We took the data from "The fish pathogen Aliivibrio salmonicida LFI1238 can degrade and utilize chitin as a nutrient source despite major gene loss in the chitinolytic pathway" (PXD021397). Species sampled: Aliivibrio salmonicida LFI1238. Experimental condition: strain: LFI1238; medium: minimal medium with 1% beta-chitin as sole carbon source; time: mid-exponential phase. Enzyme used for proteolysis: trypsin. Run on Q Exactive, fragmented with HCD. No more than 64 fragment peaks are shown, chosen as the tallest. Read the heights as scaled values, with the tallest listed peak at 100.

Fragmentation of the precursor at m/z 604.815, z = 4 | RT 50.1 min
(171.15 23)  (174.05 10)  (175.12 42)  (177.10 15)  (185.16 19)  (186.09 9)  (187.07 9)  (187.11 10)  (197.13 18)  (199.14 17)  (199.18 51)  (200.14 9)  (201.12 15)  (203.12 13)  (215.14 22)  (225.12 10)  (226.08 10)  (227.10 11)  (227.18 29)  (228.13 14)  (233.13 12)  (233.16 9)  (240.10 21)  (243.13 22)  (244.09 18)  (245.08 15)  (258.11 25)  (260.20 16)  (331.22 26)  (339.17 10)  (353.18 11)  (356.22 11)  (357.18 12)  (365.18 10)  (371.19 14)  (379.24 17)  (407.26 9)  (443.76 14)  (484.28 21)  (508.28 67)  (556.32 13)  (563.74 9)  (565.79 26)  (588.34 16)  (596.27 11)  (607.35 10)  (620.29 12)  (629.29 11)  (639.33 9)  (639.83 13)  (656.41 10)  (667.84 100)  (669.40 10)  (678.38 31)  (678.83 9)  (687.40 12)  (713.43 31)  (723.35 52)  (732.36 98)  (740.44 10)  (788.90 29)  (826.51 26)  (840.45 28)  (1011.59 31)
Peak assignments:
667.84 → y11^2+
732.36 → y12^2+
508.28 → y8^2+
723.35 → y12-H2O^2+
199.18 → a2
175.12 → y1
227.18 → b2
788.90 → y13^2+
840.45 → b7
331.22 → y2
565.79 → y9^2+
258.11 → int. EQ
215.14 → int. IE-CO
243.13 → int. IE
240.10 → int. EQ-H2O
484.28 → b4
244.09 → int. NE
379.24 → y6^2+
245.08 → int. DE
371.19 → int. IEQ
228.13 → int. LN
443.76 → y7^2+
639.83 → y10^2+ isotope
556.32 → y4-NH3
357.18 → int. LNE
353.18 → int. IEQ-H2O
356.22 → b3
669.40 → y5-NH3
339.17 → int. LNE-H2O
226.08 → int. NE-H2O
225.12 → int. IE-H2O
740.44 → y6-NH3
639.33 → y10^2+
200.14 → int. LN-CO
187.07 → int. EG
Peptide call: LIEQLNELEGFDEEALLERR, 99%
Modified residues: none
Share of listed intensity explained: 67%
Backbone bonds with an ion: 13 of 19
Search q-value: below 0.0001
Protein match: Acetyl-coenzyme A carboxylase carboxyl transferase subunit alpha (accA, B6EJW4)
Order taken from the database: L5-E7, A15-E18